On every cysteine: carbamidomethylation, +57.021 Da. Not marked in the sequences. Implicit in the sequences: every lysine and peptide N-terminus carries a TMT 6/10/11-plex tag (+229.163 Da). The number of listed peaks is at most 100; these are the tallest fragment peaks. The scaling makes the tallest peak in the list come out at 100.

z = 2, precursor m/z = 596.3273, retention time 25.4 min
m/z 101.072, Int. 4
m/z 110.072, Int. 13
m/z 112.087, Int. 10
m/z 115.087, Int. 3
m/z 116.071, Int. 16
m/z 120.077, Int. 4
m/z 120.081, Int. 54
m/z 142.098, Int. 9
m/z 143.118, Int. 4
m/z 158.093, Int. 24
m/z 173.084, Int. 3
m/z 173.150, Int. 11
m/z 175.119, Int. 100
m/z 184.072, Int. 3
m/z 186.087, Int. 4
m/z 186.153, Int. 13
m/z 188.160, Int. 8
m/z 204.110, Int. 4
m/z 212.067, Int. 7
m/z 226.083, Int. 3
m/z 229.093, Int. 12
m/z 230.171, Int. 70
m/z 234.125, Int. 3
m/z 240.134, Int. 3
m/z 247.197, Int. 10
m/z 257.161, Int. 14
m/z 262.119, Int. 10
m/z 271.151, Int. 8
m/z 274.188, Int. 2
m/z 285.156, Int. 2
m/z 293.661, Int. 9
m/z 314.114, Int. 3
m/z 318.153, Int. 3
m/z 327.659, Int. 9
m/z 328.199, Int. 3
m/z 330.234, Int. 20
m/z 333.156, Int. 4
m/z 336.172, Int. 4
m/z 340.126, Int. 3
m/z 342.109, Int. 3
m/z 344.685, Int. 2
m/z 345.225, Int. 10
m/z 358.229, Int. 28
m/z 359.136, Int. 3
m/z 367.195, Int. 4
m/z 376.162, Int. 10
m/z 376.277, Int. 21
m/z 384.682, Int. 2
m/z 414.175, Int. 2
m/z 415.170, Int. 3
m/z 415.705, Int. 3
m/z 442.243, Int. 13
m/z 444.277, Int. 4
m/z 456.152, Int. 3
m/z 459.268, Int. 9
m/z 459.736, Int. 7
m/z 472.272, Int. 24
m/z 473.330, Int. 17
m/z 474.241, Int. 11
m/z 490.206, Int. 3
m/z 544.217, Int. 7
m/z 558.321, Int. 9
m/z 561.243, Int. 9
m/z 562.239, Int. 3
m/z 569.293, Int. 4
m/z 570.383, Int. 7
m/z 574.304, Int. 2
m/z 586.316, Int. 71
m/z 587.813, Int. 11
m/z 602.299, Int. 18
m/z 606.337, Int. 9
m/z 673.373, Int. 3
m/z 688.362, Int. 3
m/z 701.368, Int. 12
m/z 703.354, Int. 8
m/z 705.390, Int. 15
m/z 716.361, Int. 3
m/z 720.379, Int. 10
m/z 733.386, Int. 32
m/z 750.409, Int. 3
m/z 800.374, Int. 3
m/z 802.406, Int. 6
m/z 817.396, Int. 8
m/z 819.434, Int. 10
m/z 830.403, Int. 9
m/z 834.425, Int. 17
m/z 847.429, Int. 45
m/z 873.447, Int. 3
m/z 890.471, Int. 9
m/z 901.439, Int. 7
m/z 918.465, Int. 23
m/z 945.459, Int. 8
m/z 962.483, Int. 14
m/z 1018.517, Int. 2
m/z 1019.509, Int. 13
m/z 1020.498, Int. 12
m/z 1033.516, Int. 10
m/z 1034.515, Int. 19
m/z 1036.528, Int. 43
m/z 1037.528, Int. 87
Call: QNNFNAVR
Certainty: 0.99
Theoretical neutral mass: 1190.6359 Da | Mass error: +3.5 ppm | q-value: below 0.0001 | Species: Escherichia coli | Stretches of unproven order: none
Assignments: imm(Q) at 101.072, imm(R-17) at 112.087, imm(F) at 120.081, y1-17 at 158.093, y1 at 175.119, internal-NA at 186.087, internal-NN at 229.093, whole tag at 230.171, internal-NF-28 at 234.125, y2-17 at 257.161, internal-NF at 262.119, y2 at 274.188, internal-NAV at 285.156, y3-17 at 328.199, a1 at 330.234, internal-FNA at 333.156, y3 at 345.225, b1 at 358.229, internal-NNF at 376.162, y4-17 at 442.243, a2 at 444.277, y4 at 459.268, b2 at 472.272, internal-NNFN at 490.206, a3 at 558.321, b3-17 at 569.293, b3 at 586.316, parent-17^2 at 587.813, y5 at 606.337, y6-17 at 703.354, a4 at 705.390, b4-17 at 716.361, y6 at 720.379, b4 at 733.386, y7-17 at 817.396, a5 at 819.434, b5-17 at 830.403, y7 at 834.425, b5 at 847.429, a6 at 890.471, b6-17 at 901.439, b6 at 918.465

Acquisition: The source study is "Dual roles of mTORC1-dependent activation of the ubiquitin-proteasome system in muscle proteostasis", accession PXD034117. This one is from Mus musculus. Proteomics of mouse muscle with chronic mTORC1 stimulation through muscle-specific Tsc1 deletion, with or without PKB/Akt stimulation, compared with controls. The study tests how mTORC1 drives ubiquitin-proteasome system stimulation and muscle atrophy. Peptides were produced with trypsin as the protease. Which instrument? Q Exactive HF.